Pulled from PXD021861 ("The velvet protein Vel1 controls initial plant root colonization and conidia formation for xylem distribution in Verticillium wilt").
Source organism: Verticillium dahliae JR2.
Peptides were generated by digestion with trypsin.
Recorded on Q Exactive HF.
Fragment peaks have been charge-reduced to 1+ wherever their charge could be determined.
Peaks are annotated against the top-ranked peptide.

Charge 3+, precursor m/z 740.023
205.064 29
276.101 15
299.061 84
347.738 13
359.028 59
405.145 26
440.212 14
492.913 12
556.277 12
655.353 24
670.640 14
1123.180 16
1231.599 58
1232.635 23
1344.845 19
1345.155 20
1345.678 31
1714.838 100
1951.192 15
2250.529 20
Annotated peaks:
  655.353 y5
  1231.599 y10
  1714.838 y15
  205.064 b2
  276.101 b3
  405.145 b4
  440.212 b5-CH4SO
ID: M(+15.99)GAEVPADSLGDEFKGYIFR
Estimated confidence: strong
Share of listed intensity explained: 44%; Backbone bonds with an ion: 6 of 19; Protein's organism: Verticillium dahliae; Observed mass: 2217.047 Da